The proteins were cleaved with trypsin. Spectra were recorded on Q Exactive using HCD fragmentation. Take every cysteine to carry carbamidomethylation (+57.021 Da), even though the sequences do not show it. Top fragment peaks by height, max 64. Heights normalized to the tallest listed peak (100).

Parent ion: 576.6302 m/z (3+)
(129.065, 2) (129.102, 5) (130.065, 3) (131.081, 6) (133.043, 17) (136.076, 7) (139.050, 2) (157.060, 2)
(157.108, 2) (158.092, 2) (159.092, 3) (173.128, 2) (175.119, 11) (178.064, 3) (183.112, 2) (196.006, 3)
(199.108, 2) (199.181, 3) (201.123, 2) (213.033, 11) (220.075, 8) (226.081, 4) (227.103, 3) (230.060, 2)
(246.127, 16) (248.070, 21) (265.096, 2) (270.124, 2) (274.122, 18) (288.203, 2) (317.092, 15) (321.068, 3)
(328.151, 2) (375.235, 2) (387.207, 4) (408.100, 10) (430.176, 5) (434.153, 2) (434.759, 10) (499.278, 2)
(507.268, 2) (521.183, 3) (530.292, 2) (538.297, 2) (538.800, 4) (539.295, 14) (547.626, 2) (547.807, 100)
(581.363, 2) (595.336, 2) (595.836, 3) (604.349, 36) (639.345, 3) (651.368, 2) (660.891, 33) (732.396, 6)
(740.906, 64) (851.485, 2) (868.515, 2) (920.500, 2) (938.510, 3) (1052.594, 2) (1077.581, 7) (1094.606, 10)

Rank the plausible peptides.
SCCLIPQ(deam)TVSHRLR [secure]

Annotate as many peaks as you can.
- Imm-C(cam), 133.043
- y1-18, 157.108
- y1-17, 158.092
- TV-28 internal, 173.128
- y1, 175.119
- TV-18 internal, 183.112
- PQ(deam)-28 internal, 199.108
- TV internal, 201.123
- a2, 220.075
- PQ(deam) internal, 227.103
- b2-18, 230.060
- CL-28 internal, 246.127
- b2, 248.070
- CL internal, 274.122
- y2, 288.203
- CC internal, 321.068
- PQ(deam)T internal, 328.151
- CLI internal, 387.207
- b3, 408.100
- CCL internal, 434.153
- y7^2+, 434.759
- y8^2+, 499.278
- b4, 521.183
- y9-18^2+, 538.800
- y9-17^2+, 539.295
- y9^2+, 547.807
- y4, 581.363
- y10-17^2+, 595.836
- y10^2+, 604.349
- y5-17, 651.368
- y11^2+, 660.891
- y12-17^2+, 732.396
- y12^2+, 740.906
- y7-17, 851.485
- y7, 868.515
- y9-17, 1077.581
- y9, 1094.606

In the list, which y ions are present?
y1, y2, y4, y7, y8, y9, y10, y11 and y12.

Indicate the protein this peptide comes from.
Gamma-crystallin C (CRYGC, P07315), residues 78 to 91.